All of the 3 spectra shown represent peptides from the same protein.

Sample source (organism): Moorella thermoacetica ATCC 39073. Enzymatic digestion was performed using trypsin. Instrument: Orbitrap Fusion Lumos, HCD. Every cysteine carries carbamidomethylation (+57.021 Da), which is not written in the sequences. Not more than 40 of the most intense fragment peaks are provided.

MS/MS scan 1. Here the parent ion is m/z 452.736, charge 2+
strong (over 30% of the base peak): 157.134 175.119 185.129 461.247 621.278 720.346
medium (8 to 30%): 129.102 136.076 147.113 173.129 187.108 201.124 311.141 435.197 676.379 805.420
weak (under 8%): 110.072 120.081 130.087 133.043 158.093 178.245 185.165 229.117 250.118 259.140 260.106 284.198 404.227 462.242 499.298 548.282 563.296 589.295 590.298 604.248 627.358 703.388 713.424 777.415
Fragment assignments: {"133.04": "imm. C(cam)", "157.13": "a2", "158.09": "y1-NH3", "175.12": "y1", "185.13": "b2", "259.14": "y2-NH3", "260.11": "int(VC)", "284.20": "b3", "311.14": "y6^2+", "404.23": "y4", "461.25": "y5", "604.25": "y6-NH3", "621.28": "y6", "720.35": "y7"}
Candidate sequences:
- ALVCGGATR - 0.99

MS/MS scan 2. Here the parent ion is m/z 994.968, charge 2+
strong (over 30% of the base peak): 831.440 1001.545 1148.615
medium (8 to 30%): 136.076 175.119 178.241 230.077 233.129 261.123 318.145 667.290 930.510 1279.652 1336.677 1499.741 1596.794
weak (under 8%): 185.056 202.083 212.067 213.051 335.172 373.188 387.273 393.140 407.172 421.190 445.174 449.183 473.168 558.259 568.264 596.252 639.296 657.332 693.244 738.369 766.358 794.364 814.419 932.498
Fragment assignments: {"136.08": "imm. Y", "175.12": "y1", "202.08": "a2", "212.07": "b2-H2O", "213.05": "b2-NH3", "230.08": "b2", "233.13": "int(YP-CO)", "261.12": "int(YP)", "318.15": "int(PYG)", "387.27": "y3", "393.14": "b3", "407.17": "int(GMFA)", "445.17": "int(PMSE)", "449.18": "int(PYGM)", "473.17": "b4-NH3", "558.26": "int(PMSEI)", "596.25": "int(PYGMF)", "657.33": "int(PMSEIV)", "667.29": "int(PYGMFA)", "814.42": "y7-NH3", "831.44": "y7", "930.51": "y8", "1001.55": "y9", "1148.62": "y10", "1279.65": "y11", "1336.68": "y12", "1499.74": "y13", "1596.79": "y14"}
Candidate sequences:
- DNYPYGMFAVPMSEIVR - 0.99

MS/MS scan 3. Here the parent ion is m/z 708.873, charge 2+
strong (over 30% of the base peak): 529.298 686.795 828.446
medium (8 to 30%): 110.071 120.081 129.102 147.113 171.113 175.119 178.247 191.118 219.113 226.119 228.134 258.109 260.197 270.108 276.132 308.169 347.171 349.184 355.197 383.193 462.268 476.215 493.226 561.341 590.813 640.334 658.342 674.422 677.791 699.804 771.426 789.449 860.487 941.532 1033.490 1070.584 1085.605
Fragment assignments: {"120.08": "imm. F", "129.10": "y1-H2O", "147.11": "y1", "171.11": "int(IG)", "191.12": "a2", "219.11": "b2", "258.11": "int(QE)", "260.20": "y2", "270.11": "int(PGD)", "276.13": "int(FQ)", "347.17": "b3", "383.19": "int(PGDI)", "462.27": "y9-H2O^2+", "476.22": "b4", "529.30": "y5", "590.81": "y11-H2O^2+", "640.33": "y6-H2O", "658.34": "y6", "771.43": "y7", "828.45": "y8", "941.53": "y9", "1070.58": "y10"}
Candidate sequences:
- AFQEIGLEPGDIK - 0.99

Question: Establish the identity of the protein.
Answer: Phenylacetate-coenzyme A ligase (Moth_0513, Q2RL46).

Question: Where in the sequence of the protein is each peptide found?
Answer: AFQEIGLEPGDIK (40-52), DNYPYGMFAVPMSEIVR (70-86), ALVCGGATR (117-125).

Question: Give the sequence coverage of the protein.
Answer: 39 of 432 residues (9%).